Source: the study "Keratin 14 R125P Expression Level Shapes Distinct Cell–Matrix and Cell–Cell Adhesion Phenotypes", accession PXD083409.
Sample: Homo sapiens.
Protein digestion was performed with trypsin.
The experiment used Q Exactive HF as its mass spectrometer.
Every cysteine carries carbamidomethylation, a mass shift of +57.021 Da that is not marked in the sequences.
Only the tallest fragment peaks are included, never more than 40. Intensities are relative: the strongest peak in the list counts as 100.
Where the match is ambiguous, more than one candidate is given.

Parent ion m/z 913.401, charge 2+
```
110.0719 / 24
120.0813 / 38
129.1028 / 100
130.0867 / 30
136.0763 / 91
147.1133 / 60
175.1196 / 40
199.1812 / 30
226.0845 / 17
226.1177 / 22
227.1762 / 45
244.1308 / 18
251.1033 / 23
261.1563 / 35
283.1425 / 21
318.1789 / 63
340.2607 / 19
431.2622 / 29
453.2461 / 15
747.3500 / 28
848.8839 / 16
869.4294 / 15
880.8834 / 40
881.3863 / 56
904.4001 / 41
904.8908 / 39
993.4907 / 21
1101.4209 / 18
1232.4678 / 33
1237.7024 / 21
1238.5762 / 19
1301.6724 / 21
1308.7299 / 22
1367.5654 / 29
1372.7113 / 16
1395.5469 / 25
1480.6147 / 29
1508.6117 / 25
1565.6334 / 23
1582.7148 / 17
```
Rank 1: no peptide assigned